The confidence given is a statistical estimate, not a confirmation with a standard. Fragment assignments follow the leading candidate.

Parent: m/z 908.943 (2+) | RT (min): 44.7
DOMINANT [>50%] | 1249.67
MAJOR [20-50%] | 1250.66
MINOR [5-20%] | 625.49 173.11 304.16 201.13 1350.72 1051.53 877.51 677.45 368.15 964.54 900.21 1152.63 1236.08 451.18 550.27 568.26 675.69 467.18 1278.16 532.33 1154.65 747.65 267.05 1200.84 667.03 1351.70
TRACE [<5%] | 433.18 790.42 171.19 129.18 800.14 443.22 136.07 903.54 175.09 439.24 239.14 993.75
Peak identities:
1249.67  y12
1250.66  y12 isotope
625.49  y12^2+
173.11  a2
304.16  b3
201.13  b2
1350.72  y13
1051.53  y10
877.51  y8
677.45  y6
964.54  y9
900.21  prec-H2O^2+
1152.63  y11
550.27  b5-H2O
568.26  b5
467.18  b4
667.03  y13-H2O^2+
1351.70  y13 isotope
790.42  y7
136.07  immonium Y
175.09  y1
Call: TVCYTPTSSSISSNLTR (0.99)
Modifications: none; Intensity explained: 76%; Cleavages seen: 11 of 16; Protein match: Protein phosphatase Slingshot homolog 1 (Ssh1, Q76I79); Position in protein: 910-926; Species: Mus musculus; Measured neutral mass: 1815.871 Da

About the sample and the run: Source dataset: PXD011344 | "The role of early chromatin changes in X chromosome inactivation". The specimen is from Mus musculus. Recorded for this sample: strain: TX1072 female embryonic stem cell line or derived clone; material: embryonic stem cell nuclear extract; extract: anti-FLAG immunoprecipitation, on-bead digest. Digestion of the proteins employed trypsin. Fragmentation: HCD; instrument: Orbitrap Fusion. The fragment scans are low resolution (about ±0.5 m/z).